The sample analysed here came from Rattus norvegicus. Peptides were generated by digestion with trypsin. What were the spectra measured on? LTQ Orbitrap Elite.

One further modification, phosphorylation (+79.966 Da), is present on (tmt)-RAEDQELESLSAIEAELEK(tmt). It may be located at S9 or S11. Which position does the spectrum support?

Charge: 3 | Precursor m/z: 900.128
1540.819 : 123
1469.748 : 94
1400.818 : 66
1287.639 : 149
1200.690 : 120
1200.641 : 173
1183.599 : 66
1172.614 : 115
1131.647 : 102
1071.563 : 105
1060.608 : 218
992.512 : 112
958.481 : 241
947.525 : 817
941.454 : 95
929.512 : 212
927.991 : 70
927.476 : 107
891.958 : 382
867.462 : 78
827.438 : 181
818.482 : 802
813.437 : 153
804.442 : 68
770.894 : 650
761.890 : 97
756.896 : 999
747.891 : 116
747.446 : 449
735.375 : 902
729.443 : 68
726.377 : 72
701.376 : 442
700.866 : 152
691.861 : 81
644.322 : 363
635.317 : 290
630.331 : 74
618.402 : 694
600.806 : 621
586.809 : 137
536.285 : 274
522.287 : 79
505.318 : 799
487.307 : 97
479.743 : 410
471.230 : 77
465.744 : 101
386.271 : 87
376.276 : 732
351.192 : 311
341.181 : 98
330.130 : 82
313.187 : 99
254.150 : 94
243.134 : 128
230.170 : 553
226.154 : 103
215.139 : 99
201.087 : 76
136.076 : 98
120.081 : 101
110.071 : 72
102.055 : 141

Assigned site S11: (tmt)-RAEDQELESLS(ph)AIEAELEK(tmt). The assignment to S11 agrees with b9 2+ at 644.322, b10 2+ at 700.866 and b9 at 1287.639, while the assignment to S9 does not.

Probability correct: 98%
Ions assigned:
E immonium	102.055
int(AE)	201.087
int(EL-CO)	215.139
intact tag	230.170
int(EL)	243.134
int(EAE)	330.130
b4 2+	351.192
y1	376.276
b1	386.271
b6-NH3 2+	471.230
b6 2+	479.743
y2-H2O	487.307
y2	505.318
b7 2+	536.285
b8 2+	600.806
y3	618.402
b9-H2O 2+	635.317
b9 2+	644.322
b10-H2O 2+	691.861
b10 2+	700.866
b4	701.376
b11-H3PO4 2+	735.375
y4	747.446
b12-H3PO4 2+	770.894
y5	818.482
b13-H3PO4 2+	827.438
precursor-H3PO4 3+	867.462
b14-H3PO4 2+	891.958
b15-H3PO4 2+	927.476
y6-H2O	929.512
b6-NH3	941.454
y6	947.525
b6	958.481
y7	1060.608
b7	1071.563
y8	1131.647
b9	1287.639
b11-H3PO4	1469.748